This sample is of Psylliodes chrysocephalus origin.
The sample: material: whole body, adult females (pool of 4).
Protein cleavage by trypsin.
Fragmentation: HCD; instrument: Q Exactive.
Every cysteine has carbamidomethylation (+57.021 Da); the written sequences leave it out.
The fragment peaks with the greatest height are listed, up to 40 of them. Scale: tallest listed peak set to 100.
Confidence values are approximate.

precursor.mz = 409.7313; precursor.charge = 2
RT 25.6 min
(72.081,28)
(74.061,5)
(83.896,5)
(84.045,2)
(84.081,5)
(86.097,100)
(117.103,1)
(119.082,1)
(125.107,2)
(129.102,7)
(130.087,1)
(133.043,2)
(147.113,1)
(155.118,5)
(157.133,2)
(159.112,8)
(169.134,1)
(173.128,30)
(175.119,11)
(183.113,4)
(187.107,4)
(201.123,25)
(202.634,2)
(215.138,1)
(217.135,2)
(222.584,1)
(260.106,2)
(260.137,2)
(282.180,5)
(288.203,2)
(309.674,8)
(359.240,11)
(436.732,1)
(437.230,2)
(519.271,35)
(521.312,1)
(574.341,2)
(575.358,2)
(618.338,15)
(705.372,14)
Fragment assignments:
- immonium V, 72.081
- immonium L/I, 86.097
- immonium C(cam), 133.043
- SV-CO internal, 159.112
- a2+, 173.128
- y1+, 175.119
- b2-H2O+, 183.113
- SV internal, 187.107
- b2+, 201.123
- VC internal, 260.106
- y4++, 260.137
- b3-H2O+, 282.180
- y2+, 288.203
- y5++, 309.674
- y3+, 359.240
- y4+, 519.271
- y5+, 618.338
- y6+, 705.372
Putative peptide: LSVCALR [high]
Mods: only the fixed ones; Theoretical neutral mass: 817.4480 Da; Species: Psylliodes chrysocephalus; Neutral mass: 817.448 Da; Stretches of unproven order: none